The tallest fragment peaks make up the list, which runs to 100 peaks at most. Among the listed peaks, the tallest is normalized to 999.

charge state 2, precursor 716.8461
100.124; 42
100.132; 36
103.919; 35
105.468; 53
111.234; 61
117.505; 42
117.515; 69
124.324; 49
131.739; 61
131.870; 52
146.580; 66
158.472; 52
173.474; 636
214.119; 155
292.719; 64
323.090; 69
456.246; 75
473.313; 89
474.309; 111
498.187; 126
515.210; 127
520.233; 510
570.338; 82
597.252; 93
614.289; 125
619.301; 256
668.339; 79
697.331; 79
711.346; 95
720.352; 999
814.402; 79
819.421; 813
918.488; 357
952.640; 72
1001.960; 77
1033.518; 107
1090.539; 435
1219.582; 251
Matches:
1. VNEGDVVTVGQC[Carbamidomethyl]R: very strong
PTMs: carbamidomethylation on C12; Chemical formula: C57H97N19O22S; Theoretical neutral mass: 1431.6776 Da; Error: +0.0 ppm; Share of listed intensity explained: 67%; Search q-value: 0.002; Source protein: 40S ribosomal protein S11 (rps11a, B6JVT6); Position in protein: 115-127
Fragment ions:
520.233: y4
619.301: y5
720.352: y6
819.421: y7
918.488: y8
1033.518: y9
1090.539: y10
1219.582: y11
214.119: b2
515.210: b5
614.289: b6
814.402: b8
498.187: b5-NH3
597.252: b6-NH3

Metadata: The origin of the sample is Schizosaccharomyces japonicus. Experimental condition: material: vegetative cells; genotype: Pab2-TurboID fusion; treatment: bait: Pab2-TurboID proximity labeling; extract: streptavidin enrichment of biotinylated proteins. Protein cleavage by trypsin. The instrument was Orbitrap Fusion, and the fragmentation method was HCD.